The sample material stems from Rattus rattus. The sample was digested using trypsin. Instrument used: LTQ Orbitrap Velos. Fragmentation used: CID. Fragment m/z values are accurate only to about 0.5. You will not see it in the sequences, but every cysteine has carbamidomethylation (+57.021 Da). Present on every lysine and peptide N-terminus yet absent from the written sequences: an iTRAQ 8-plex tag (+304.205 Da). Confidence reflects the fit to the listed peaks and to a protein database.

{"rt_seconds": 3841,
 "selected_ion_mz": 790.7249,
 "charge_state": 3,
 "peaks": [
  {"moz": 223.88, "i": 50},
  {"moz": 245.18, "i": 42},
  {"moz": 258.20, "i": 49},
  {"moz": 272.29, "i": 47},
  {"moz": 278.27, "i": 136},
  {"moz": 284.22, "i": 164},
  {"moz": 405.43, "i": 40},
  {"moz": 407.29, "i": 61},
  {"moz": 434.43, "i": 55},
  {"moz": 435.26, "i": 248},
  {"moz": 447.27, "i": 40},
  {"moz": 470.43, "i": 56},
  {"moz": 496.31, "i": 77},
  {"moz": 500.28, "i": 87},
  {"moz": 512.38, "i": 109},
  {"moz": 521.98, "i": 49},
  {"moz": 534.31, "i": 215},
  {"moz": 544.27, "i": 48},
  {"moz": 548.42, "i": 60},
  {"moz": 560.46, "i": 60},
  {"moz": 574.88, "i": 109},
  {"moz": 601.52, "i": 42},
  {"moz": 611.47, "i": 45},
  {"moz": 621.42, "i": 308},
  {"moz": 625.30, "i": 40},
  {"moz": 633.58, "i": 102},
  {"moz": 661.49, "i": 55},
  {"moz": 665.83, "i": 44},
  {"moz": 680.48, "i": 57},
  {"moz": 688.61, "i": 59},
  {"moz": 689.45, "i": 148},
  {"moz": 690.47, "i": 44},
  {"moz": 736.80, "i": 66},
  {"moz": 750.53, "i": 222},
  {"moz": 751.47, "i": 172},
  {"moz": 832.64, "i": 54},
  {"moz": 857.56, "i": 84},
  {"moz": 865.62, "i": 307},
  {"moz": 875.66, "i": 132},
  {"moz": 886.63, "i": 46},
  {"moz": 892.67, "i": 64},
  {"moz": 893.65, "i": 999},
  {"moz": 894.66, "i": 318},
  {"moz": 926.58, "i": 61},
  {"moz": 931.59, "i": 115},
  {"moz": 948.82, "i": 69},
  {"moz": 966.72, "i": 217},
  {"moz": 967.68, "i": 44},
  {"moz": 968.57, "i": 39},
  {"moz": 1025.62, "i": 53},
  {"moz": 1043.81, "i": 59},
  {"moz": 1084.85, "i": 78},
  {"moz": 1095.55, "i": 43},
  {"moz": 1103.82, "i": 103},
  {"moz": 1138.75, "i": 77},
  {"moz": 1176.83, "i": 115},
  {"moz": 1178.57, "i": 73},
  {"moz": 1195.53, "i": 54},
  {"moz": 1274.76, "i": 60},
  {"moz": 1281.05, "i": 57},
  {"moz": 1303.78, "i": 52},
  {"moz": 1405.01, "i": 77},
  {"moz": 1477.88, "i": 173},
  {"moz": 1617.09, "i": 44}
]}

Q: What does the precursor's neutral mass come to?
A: 2369.153 Da, which is the difference m/z − 1.00728 multiplied by 3.

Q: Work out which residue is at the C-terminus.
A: Arginine (R).

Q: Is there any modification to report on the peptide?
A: Yes, as follows: oxidation on M18.

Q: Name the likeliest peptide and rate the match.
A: ESVSSVPADVETDESVLM[Oxidation]R
Chance of being right: 99%
Runners-up: nothing close

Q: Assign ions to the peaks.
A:
435.26: y3
534.31: y4
621.42: y5
750.53: y6
865.62: y7
966.72: y8
1095.55: y9
548.42: y9++
1477.88: y13
832.64: y15++
434.43: b1
893.65: b6
1176.83: b9
1405.01: b11
689.45: b4-H2O
1043.81: b8-H2O
875.66: b14++ or b6-H2O
690.47: b4-H2O isotope
894.66: b6 isotope
967.68: y8 isotope

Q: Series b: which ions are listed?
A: b1, b6, b9 and b11.